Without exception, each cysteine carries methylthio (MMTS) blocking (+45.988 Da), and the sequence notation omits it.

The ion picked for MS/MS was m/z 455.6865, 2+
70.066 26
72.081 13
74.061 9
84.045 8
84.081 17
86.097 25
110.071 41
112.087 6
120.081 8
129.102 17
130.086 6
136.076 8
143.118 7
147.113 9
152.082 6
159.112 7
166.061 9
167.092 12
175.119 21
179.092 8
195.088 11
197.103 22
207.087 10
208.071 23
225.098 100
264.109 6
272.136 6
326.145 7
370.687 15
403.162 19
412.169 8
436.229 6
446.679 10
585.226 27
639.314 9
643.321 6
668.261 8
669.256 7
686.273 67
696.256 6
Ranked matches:
1. SHTCFNR 99%
Molecular formula: C36H55N13O11S2; Monoisotopic mass: 909.3585 Da; Error: -0.1 ppm; Organism: Saccharomyces cerevisiae; Order taken from the database: F5-N6
Peak labels: 74.061 (immonium T), 110.071 (immonium H), 112.087 (immonium R-NH3), 120.081 (immonium F), 175.119 (y_1), 197.103 (a_2), 207.087 (b_2-H2O), 225.098 (b_2), 272.136 (y_2-NH3), 326.145 (b_3), 403.162 (y_6-H2O²⁺), 412.169 (y_6²⁺), 436.229 (y_3), 446.679 (parent-H2O²⁺), 585.226 (y_4), 668.261 (y_5-H2O), 686.273 (y_5)

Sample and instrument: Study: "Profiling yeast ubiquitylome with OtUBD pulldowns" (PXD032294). Derived from Saccharomyces cerevisiae. Conditions of this sample: material: whole cell lysate, affinity pulldown eluate; medium: YPD; time: mid-exponential phase. Protein cleavage by trypsin. Note that the instrument was Q Exactive.